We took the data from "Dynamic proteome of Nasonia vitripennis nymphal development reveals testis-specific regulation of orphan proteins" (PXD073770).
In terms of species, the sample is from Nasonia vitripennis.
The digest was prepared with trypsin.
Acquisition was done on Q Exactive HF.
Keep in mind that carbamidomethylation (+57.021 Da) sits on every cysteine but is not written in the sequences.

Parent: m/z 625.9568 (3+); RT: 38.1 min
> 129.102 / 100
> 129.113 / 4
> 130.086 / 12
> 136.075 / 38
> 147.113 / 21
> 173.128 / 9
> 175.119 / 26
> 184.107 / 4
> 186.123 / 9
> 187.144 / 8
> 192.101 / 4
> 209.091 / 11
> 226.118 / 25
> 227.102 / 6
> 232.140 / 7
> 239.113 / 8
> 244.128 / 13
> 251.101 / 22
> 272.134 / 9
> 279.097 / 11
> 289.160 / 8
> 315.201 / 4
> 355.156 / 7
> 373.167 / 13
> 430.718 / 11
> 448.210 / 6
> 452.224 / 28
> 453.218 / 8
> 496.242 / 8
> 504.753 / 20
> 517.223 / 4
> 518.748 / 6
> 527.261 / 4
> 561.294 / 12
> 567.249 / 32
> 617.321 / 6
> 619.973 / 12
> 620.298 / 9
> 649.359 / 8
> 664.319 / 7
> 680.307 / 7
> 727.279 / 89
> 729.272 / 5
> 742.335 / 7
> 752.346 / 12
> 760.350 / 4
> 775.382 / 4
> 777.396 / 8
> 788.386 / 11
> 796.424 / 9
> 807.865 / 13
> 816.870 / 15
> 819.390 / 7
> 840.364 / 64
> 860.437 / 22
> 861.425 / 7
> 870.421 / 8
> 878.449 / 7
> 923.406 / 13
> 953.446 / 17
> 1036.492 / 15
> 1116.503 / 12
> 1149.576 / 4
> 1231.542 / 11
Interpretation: DKESGKDYLLCDYNR 99%
PTMs: only the fixed ones
Molecular formula: C79H122N22O29S
Monoisotopic mass: 1874.8469 Da
Mass error: +0.9 ppm
Share of listed intensity explained: 58%
Bond coverage: 12 of 14
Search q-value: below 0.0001
Ions assigned:
m/z 129.113: immonium R
m/z 136.075: immonium Y
m/z 175.119: y1
m/z 186.123: GK internal
m/z 226.118: b2-H2O
m/z 227.102: b2-NH3
m/z 244.128: b2
m/z 251.101: DY-CO internal
m/z 272.134: y2-NH3
m/z 279.097: DY internal
m/z 289.160: y2
m/z 355.156: b3-H2O
m/z 373.167: b3
m/z 452.224: y3
m/z 517.223: b5
m/z 518.748: b9++
m/z 567.249: y4
m/z 727.279: y5
m/z 742.335: b7-H2O
m/z 752.346: y12++
m/z 760.350: b7
m/z 807.865: y13-H2O++
m/z 816.870: y13++
m/z 840.364: y6
m/z 923.406: b8
m/z 953.446: y7
m/z 1036.492: b9
m/z 1116.503: y8
m/z 1149.576: b10
m/z 1231.542: y9